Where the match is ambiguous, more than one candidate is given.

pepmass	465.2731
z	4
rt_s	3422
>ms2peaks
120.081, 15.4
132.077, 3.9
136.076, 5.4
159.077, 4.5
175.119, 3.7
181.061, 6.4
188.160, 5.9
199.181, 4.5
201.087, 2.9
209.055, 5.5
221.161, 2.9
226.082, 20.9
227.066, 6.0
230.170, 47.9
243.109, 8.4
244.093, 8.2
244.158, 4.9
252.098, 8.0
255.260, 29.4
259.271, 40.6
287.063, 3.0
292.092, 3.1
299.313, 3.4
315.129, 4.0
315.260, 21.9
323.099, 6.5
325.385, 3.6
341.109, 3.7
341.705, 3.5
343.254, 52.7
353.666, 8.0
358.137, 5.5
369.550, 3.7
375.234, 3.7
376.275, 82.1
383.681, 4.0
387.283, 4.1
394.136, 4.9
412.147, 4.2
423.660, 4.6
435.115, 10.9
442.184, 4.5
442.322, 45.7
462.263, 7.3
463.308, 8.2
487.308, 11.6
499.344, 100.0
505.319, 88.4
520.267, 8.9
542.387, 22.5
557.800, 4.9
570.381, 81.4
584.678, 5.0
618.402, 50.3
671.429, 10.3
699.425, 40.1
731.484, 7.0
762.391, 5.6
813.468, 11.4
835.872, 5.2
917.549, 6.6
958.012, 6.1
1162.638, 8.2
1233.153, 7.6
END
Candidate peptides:
#1 (tmt)-IVGAENQDAILEK(tmt) (0.99)
Formula: C76[13C]8H142N18[15N]2O26; Error: +1.1 ppm; Observed mass: 1857.063 Da; Stretches of unproven order: D8-A9
Ions assigned: 499.344 = b3, 505.319 = y2, 376.275 = y1, 570.381 = b4, 343.254 = b1, 618.402 = y3, 230.170 = whole tag, 442.322 = b2, 699.425 = b5, 542.387 = a4, 315.260 = a1, 226.082 = internal-EN-18, 487.308 = y2-18, 813.468 = b6, 671.429 = a5, 243.109 = internal-NQ, 244.093 = internal-EN, 731.484 = y4, 917.549 = y6, 358.137 = internal-NQD, 244.158 = y2-18^2, 315.129 = internal-AEN, 201.087 = internal-AE

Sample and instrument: Origin (species): Lathyrus oleraceus subsp. oleraceus. Peptides were generated by digestion with trypsin. Recorded on Q Exactive.